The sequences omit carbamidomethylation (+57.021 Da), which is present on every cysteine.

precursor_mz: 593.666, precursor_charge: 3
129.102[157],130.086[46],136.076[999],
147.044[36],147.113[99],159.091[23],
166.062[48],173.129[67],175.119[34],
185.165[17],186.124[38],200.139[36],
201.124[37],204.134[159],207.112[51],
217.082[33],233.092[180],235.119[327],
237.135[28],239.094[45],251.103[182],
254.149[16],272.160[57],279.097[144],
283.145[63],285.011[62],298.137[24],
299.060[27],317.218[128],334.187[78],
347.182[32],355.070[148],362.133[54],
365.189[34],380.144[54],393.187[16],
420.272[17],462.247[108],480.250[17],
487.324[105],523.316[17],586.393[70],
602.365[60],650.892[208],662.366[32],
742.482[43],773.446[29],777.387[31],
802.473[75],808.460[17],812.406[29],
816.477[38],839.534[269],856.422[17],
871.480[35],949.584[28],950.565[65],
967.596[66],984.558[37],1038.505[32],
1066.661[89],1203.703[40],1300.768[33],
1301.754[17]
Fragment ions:
ion	m/z
y1	147.113
y2	204.134
y3	317.218
y5	487.324
y6	586.393
y8	742.482
y9	839.534
y9++	420.272
y10	967.596
y11	1066.661
y12++	602.365
y13	1300.768
y13++	650.892
y16++	808.460
b2	279.097
b3	380.144
y1-H2O	129.102
y1-NH3	130.086
y2-H2O	186.124
y10-NH3	950.565
b3-H2O	362.133
a2	251.103
internal TV-CO	173.129
internal TV	201.124
internal DT	217.082
internal PH	235.119
internal HV	237.135
internal PGV	254.149
internal VPH	334.187
internal PHVQ	462.247
immonium Y	136.076
Candidate peptides:
* YDTVPHVQPGVVGILGK (prob. 0.99)
Elemental formula: C82H131N21O23 | Explained intensity: 73% | Bonds covered: 14 of 16 | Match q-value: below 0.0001 | Protein's organism: Dreissena polymorpha | Neutral mass: 1777.976 Da

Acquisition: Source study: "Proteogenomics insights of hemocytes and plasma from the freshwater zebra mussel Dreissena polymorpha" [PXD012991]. The sample was taken from Dreissena polymorpha. Digestion was done with trypsin. Spectra from Q Exactive.